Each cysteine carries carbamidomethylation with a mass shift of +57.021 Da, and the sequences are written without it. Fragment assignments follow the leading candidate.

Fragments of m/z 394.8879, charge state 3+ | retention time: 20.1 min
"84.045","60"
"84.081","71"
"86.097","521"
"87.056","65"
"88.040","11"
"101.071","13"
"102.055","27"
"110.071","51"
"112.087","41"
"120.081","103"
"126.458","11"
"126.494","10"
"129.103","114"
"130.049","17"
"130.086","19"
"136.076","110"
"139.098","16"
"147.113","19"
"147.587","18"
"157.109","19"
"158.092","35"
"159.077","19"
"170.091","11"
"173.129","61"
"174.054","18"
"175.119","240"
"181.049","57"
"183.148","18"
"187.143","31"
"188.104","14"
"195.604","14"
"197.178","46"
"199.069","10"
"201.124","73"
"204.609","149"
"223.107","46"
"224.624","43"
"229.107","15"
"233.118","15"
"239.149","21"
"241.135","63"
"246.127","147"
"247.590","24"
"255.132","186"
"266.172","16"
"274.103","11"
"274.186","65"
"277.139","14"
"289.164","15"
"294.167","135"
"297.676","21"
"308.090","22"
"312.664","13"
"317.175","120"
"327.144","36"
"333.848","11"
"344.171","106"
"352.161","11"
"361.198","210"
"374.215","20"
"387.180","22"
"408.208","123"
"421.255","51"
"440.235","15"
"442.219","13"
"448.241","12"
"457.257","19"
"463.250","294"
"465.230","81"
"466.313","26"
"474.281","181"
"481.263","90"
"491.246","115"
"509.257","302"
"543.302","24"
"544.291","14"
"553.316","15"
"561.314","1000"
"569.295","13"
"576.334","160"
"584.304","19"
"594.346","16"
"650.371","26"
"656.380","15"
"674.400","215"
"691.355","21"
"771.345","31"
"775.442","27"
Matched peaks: 175.12: y1+, 361.20: y2+, 474.28: y3+, 561.31: y4+, 674.40: y5+, 775.44: y6+, 294.17: b2+, 147.59: b2++, 408.21: b3+, 204.61: b3++, 509.26: b4+, 255.13: b4++, 157.11: y1-H2O+, 158.09: y1-NH3+, 344.17: y2-NH3+, 457.26: y3-NH3+, 543.30: y4-H2O+, 544.29: y4-NH3+, 277.14: b2-NH3+, 195.60: b3-H2O++, 491.25: b4-H2O+, 246.13: b4-H2O++, 266.17: a2+, 481.26: a4+, 173.13: internal LS-CO, 201.12: internal LS, 86.10: Imm-L/I, 87.06: Imm-N, 110.07: Imm-H, 112.09: Imm-R-NH3
Proposed sequence: RHNTLSLWR
Probability: 0.99
Error: +0.1 ppm
Explained intensity: 65%
Cleavages seen: 7 of 8
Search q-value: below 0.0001
Organism: Sordaria macrospora
Precursor neutral mass: 1181.642 Da
Order not fixed by the main ion series: R1-H2

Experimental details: Species of origin: Sordaria macrospora. Digested with trypsin.